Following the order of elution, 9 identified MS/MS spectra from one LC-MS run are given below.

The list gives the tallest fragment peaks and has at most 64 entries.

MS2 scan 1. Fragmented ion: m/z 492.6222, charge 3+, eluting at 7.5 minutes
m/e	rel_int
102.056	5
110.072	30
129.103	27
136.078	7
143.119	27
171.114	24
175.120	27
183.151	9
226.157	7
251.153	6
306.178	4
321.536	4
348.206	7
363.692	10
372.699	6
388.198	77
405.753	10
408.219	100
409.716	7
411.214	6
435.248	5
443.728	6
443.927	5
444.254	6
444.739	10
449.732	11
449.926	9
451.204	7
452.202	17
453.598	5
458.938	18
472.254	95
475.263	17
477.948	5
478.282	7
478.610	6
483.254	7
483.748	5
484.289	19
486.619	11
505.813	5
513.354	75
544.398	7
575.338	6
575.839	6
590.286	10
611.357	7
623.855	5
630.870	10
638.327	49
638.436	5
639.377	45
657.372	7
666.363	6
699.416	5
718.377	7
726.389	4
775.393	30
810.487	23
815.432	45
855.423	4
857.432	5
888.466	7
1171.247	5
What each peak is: y4 (544.398), y6 (810.487), y6^2+ (405.753), y10^2+ (639.377), y11^3+ (458.938), b6 (666.363), y1-H2O (129.103), y10-NH3^2+ (630.870), a2 (171.114), parent-H2O^3+ (486.619), imm(E) (102.056), imm(H) (110.072)
Peptide: TPPRVDHEKIRK 0.90
Modified residues: none; Precursor error: +5.4 ppm; Protein match: Sulfite reductase (NADPH) (DEACI_0669, A0A8S0X3E4); Protein's organism: Acididesulfobacillus acetoxydans
Probable co-eluting peptide: PLHYVNSR [z=2] - y1 (175.120), b3 (348.206), y4 (475.263), y5 (638.327), y6 (775.393)

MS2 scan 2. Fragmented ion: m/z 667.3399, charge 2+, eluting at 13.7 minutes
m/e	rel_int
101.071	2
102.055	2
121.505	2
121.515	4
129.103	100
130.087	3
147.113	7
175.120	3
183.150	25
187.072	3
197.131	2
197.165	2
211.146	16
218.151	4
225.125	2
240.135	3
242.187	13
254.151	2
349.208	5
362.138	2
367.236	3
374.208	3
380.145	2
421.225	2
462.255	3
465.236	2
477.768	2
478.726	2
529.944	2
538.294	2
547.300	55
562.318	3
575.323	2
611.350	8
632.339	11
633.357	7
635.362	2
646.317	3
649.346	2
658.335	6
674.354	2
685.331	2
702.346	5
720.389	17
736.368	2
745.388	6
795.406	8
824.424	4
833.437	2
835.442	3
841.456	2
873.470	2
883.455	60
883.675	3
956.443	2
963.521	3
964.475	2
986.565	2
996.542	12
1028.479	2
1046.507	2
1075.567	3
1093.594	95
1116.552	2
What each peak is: y1 (147.113), y2 (218.151), y7 (575.323), y8 (632.339), y9 (795.406), y10^2+ (462.255), b2 (225.125), b6 (702.346), b12 (1116.552), y1-H2O (129.103), y1-NH3 (130.087), b6-NH3 (685.331), b10-H2O (956.443), b10-H2O^2+ (478.726), b11-NH3 (1028.479), a2 (197.131), a3 (254.151), a6 (674.354), parent-H2O^2+ (658.335), imm(Q) (101.071), imm(E) (102.055)
Peptide: (pyro)-QLGEKYGGASAAAK 0.90
Modified residues: cyclisation to pyroglutamate on the N-terminus; Precursor error: -1.6 ppm; Protein match: Undecaprenyldiphospho-muramoylpentapeptide beta-N-acetylglucosaminyltransferase (DEACI_0885, A0A8S0VVY9); Protein's organism: Acididesulfobacillus acetoxydans
Probable co-eluting peptide: LKPIYSANVTTK [z=2] - b2 (242.187), y3 (349.208), y6 (633.357), y7 (720.389), y8 (883.455), y9 (996.542), y10 (1093.594)

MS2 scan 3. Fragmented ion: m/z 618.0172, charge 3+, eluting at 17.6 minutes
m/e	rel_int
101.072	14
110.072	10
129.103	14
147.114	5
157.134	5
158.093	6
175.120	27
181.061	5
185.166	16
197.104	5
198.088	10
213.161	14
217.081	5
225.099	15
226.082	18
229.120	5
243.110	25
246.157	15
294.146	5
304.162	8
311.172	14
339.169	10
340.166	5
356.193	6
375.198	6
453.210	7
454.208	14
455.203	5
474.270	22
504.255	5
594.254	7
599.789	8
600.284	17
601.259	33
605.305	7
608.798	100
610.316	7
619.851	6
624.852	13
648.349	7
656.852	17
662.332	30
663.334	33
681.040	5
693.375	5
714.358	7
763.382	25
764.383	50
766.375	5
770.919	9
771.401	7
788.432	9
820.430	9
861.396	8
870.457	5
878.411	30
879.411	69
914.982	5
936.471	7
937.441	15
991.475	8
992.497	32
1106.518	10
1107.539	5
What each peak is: y1 (175.120), y11^2+ (656.852), y12^2+ (714.358), y13^2+ (770.919), y14^2+ (820.430), b2 (213.161), y1-NH3 (158.093), y11-CH4SO^2+ (624.852), y11-NH3^2+ (648.349), a2 (185.166), imm(Q) (101.072)
Peptide: LVVIDPEGGRQPM(ox)LRR 0.90
Modified residues: oxidation on M13; Precursor error: +8.0 ppm; Protein match: asparagine synthase (glutamine-hydrolyzing) (DEACI_2460, A0A8S0WZ31); Protein's organism: Acididesulfobacillus acetoxydans

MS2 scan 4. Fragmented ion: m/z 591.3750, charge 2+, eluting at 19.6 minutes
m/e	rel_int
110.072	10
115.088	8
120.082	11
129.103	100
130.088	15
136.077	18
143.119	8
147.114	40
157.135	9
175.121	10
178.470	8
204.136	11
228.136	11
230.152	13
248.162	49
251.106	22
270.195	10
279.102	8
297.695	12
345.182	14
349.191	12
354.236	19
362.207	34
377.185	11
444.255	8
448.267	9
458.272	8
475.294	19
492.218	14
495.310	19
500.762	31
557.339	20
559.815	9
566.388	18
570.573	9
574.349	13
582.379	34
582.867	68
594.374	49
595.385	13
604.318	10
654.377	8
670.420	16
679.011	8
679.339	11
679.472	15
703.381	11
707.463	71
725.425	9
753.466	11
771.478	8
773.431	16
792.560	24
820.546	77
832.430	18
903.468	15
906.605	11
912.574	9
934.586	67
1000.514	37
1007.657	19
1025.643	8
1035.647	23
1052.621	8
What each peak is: y1 (147.114), y2 (248.162), y3 (362.207), y4 (475.294), y8 (912.574), y9 (1025.643), b2 (270.195), b4 (495.310), b5 (594.374), b5^2+ (297.695), b6 (707.463), b6^2+ (354.236), b7 (820.546), b8 (934.586), b9 (1035.647), y1-H2O (129.103), y1-NH3 (130.088), y2-H2O (230.152), y3-NH3 (345.182), y4-NH3 (458.272), y6-NH3 (670.420), y8-NH3^2+ (448.267), a6 (679.472), parent-H2O^2+ (582.379), parent-NH3^2+ (582.867), QV internal (228.136)
Peptide: RLPQVLLNTK 0.99
Modified residues: none; Precursor error: +5.3 ppm; Protein match: Phosphoglucosamine mutase (glmM, A0A8S0WEQ4); Protein's organism: Acididesulfobacillus acetoxydans

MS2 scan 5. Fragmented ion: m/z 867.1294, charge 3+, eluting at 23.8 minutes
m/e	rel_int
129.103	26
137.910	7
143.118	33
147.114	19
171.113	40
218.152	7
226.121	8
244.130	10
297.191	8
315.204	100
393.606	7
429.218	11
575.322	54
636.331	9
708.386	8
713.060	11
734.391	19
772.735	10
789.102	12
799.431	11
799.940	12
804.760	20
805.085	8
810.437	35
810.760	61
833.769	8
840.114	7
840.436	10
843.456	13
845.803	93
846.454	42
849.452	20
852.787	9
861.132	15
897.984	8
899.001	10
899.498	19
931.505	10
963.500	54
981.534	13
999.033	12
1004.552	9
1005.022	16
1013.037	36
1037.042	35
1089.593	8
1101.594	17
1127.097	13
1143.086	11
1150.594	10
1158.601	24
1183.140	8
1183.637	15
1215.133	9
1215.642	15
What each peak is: y1 (147.114), y2 (218.152), y3 (315.204), y5 (575.322), y14^2+ (799.431), y16^2+ (899.001), y18^2+ (1037.042), y20^2+ (1158.601), y20^3+ (772.735), y21^2+ (1215.133), y22^3+ (843.456), b2 (171.113), b11^2+ (636.331), b13^2+ (734.391), b15^2+ (849.452), b16^2+ (897.984), b17^2+ (963.500), b18^2+ (1013.037), b20^2+ (1143.086), y1-H2O (129.103), y3-H2O (297.191), y21-CH4SO^2+ (1183.140), b8-CH4SO (810.437), b8-NH3^2+ (429.218), b15-H2O^2+ (840.436), a2 (143.118), parent-CH4SO^3+ (845.803), parent-H2O^3+ (861.132), DK internal (244.130), y14^2+ M+1 (799.940), y16^2+ M+1 (899.498), y21-CH4SO^2+ M+1 (1183.637), y21^2+ M+1 (1215.642)
Peptide: AVLDKM(ox)EAQLRPVETPMVPYPAK 0.98
Modified residues: oxidation on M6; Precursor error: +4.4 ppm; Protein match: Uncharacterized protein (DEACI_1604, A0A8S0WXG5); Protein's organism: Acididesulfobacillus acetoxydans

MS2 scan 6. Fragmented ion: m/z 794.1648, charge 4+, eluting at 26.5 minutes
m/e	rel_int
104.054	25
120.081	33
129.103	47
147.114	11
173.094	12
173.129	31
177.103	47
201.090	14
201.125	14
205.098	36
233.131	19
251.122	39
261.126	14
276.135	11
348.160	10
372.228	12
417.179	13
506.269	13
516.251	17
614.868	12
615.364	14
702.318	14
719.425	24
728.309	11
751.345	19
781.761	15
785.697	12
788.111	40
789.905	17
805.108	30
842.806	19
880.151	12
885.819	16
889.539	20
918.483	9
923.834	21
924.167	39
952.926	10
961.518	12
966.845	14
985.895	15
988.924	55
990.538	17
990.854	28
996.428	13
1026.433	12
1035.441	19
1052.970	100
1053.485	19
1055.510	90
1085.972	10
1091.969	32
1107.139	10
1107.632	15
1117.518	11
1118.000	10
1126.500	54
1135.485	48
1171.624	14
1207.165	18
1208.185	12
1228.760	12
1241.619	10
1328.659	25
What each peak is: y1 (147.114), y4 (372.228), y7 (719.425), y9 (889.539), y12^2+ (614.868), y21^2+ (1171.624), y22^2+ (1207.165), y22^3+ (805.108), y23^3+ (842.806), y24^3+ (885.819), y25^3+ (923.834), y26^3+ (966.845), y27^3+ (990.538), b2 (205.098), b3 (276.135), y1-H2O (129.103), y2-NH3 (201.125), a2 (177.103), parent-NH3^4+ (789.905), FAE internal (348.160), imm(F) (120.081), y12^2+ M+1 (615.364), y25^3+ M+1 (924.167)
Peptide: GFAENELAEQELSERELPKNGLPLHGPAK 0.90
Modified residues: none; Precursor error: +4.7 ppm; Protein match: Prokaryotic signal transducing protein (DEACI_2494, A0A8S0Y397); Protein's organism: Acididesulfobacillus acetoxydans

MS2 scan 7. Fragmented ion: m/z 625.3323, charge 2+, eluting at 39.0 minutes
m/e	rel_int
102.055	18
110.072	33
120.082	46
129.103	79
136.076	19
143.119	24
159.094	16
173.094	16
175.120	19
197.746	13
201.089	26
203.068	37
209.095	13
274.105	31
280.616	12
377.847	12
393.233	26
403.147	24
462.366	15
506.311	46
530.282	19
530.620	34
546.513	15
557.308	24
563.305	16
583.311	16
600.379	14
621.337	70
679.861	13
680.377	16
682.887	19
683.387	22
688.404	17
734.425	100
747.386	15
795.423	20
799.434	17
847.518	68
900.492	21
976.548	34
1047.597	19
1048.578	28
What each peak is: y1 (175.120), y3 (393.233), y4 (506.311), y5 (621.337), y6 (734.425), y7 (847.518), y8 (976.548), y9 (1047.597), b2 (203.068), b3 (274.105), b4 (403.147), AE-CO internal (173.094), AE internal (201.089), imm(E) (102.055), imm(F) (120.082)
Peptide: SDAELLDIFAR 0.99
Modified residues: none; Precursor error: +12.0 ppm; Protein match: GTP 3',8-cyclase (moaA, A0A8S0X4F2); Protein's organism: Acididesulfobacillus acetoxydans

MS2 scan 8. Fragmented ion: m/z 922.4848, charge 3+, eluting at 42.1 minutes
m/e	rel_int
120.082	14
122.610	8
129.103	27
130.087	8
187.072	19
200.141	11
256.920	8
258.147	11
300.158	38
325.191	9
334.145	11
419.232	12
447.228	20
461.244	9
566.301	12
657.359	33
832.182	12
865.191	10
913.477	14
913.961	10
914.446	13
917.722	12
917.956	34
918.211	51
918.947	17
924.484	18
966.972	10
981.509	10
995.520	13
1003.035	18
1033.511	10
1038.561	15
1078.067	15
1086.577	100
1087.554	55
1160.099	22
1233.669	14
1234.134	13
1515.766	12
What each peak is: y4 (461.244), y6 (657.359), y16^2+ (924.484), y20^2+ (1086.577), y21^2+ (1160.099), b2 (187.072), b3 (300.158), b4 (447.228), y1-H2O (129.103), y1-NH3 (130.087), y2-H2O (200.141), y9-NH3 (981.509), y20-NH3^2+ (1078.067), a4 (419.232), VQP internal (325.191), imm(F) (120.082)
Peptide: GELFFPAGVIFDNRFGNVQPVDQAK 0.90
Modified residues: none; Precursor error: +12.7 ppm; Protein match: Ferredoxin hydrogenase (DEACI_0833, A0A8S0WWC6); Protein's organism: Acididesulfobacillus acetoxydans

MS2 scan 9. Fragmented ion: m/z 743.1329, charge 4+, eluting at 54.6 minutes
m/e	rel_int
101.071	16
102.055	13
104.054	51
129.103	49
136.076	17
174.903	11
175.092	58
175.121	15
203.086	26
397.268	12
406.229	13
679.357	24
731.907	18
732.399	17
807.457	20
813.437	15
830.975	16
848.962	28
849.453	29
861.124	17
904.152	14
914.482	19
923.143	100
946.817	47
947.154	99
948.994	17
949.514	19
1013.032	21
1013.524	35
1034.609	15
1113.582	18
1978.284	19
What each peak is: y1 (175.121), y6 (679.357), y7 (807.457), y9 (1034.609), y13^2+ (731.907), y14^2+ (813.437), y15^2+ (848.962), y17^2+ (948.994), y18^2+ (1013.032), y23^3+ (861.124), y24^3+ (904.152), y25^3+ (923.143), y26^3+ (946.817), b2 (203.086), a2 (175.092), imm(Q) (101.071), imm(E) (102.055), imm(M) (104.054), imm(Y) (136.076), y26^3+ M+1 (947.154)
Peptide: MAGEDEIAKQAEAYAEDIVKKAQAYAR 0.90
Modified residues: none; Precursor error: +14.3 ppm; Protein match: Archaeal/vacuolar-type H+-ATPase subunit H (DEACI_0853, A0A8S0W506); Protein's organism: Acididesulfobacillus acetoxydans

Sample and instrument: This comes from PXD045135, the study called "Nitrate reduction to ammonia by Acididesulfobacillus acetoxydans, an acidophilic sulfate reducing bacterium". Organism: Acididesulfobacillus acetoxydans. Sample conditions: strain: DSM 29876; material: cells; medium: anoxic basal medium with glycerol and yeast extract; time: mid-exponential phase; treatment: sulfate as electron acceptor (20 mM sulfate). Protease used: trypsin. The instrument was Orbitrap Exploris 480, and the fragmentation method was HCD.